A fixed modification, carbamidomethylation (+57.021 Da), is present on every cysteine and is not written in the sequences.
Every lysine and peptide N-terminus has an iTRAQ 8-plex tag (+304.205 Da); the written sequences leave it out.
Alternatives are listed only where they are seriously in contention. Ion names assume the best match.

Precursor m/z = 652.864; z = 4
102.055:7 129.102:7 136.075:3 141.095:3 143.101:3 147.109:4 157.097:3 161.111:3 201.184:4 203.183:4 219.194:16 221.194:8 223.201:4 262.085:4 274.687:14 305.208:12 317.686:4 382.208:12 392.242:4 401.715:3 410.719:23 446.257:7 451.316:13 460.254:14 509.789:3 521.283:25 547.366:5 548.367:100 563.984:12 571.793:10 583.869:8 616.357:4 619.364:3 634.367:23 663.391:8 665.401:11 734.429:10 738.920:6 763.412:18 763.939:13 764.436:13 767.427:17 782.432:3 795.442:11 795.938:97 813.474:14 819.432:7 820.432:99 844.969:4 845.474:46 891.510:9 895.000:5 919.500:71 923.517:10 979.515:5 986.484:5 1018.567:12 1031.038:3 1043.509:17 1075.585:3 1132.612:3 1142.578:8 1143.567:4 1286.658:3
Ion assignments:
ion	m/z
imm. E	102.055
int. GV-CO	129.102
imm. Y	136.075
int. GV	157.097
int. GGM(+15.99)	262.085
y2²⁺	274.687
b1	392.242
y1	451.316
b2	521.283
y2	548.367
y10³⁺	563.984
y5²⁺	583.869
b3-H2O	616.357
int. KAD	619.364
b3	634.367
y3	663.391
y6²⁺	665.401
y4	734.429
y7²⁺	738.920
b4	763.412
y9-CH4SO²⁺	763.939
y9-CH4SO²⁺+i	764.436
y8²⁺	767.427
int. YKAD	782.432
y9²⁺	795.938
y10-CH4SO²⁺	813.474
b5	820.432
y10²⁺	845.474
a6	891.510
y11²⁺	895.000
b6	919.500
y12²⁺	923.517
y13-NH3²⁺	979.515
b7	1018.567
b14²⁺	1031.038
b8	1075.585
b9	1132.612
Best candidate: SELQ(+0.98)GVVGGM(+15.99)YKADPK
Estimated probability: 99%
Modified residues: deamidation on Q4 and oxidation on M10
Formula: C94[13C]21H190N27[15N]3O35S
Theoretical neutral mass: 2607.4346 Da
Matched intensity: 78%
Cleavages seen: 15 of 15
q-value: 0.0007
Observed mass: 2607.427 Da

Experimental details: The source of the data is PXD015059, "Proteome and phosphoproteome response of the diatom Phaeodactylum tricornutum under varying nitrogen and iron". Biological source: Phaeodactylum tricornutum. Sample conditions: material: cells. Protease: trypsin. The mass spectrometer used for acquisition was LTQ Orbitrap Velos.